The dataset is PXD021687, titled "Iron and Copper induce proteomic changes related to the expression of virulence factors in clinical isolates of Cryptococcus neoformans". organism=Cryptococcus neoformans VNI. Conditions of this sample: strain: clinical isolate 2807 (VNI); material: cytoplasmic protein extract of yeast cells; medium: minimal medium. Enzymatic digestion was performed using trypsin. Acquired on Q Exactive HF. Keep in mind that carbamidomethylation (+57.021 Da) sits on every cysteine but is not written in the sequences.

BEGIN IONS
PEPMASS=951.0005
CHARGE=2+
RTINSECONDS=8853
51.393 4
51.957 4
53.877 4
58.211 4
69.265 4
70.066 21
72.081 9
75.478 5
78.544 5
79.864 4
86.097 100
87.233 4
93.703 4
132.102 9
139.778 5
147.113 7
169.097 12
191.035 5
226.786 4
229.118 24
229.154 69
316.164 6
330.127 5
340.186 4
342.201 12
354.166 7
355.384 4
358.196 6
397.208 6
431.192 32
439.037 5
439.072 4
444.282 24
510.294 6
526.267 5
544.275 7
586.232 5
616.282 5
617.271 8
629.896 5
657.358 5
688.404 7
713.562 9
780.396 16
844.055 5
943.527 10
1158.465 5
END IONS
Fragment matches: {"147.113": "y1 +K", "444.282": "y4 +PSL", "688.404": "y6 +PF", "943.527": "y9 +PSA", "780.396": "y14(2+)", "229.118": "b2 +ID", "342.201": "b3 +I", "510.294": "b5 +PA", "657.358": "b6 +F", "169.097": "internal-PA", "316.164": "internal-PAF", "397.208": "internal-DIPA", "431.192": "internal-PAFD", "617.271": "internal-PAFDW", "70.066": "imm P", "86.097": "imm L/I"}
Plausible peptides:
  IDIPAFDWPSAPFPSLK 0.99
PTMs: none
Formula: C93H133N19O24
Calculated mass: 1899.9771 Da
Mass error: +4.9 ppm
Protein match: 4-aminobutyrate aminotransferase (CNAG_02366, J9VMK2)
Protein's organism: Cryptococcus neoformans